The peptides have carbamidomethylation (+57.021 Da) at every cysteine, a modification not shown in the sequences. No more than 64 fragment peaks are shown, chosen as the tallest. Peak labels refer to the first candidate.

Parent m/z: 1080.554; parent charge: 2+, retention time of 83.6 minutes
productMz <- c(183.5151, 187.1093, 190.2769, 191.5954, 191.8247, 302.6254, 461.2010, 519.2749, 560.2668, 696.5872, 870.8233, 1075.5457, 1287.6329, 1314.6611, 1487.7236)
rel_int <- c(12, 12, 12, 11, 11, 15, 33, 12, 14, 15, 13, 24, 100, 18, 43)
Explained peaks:
187.1093,internal VS
461.2010,internal PTFD
519.2749,y4
1075.5457,y9
1287.6329,y11
1487.7236,y13
Peptide: LPTFDVSLPDISVQEGWTR
Confidence: about even
Precursor neutral mass: 2159.093 Da

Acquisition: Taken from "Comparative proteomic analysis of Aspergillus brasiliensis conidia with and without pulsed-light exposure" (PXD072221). The sample comes from Aspergillus brasiliensis CBS 101740. Sample details: strain: CBS 101740; material: conidia; treatment: untreated control; dose: 0 J/cm2. Digestion was done with trypsin. Instrument of acquisition: Q Exactive HF.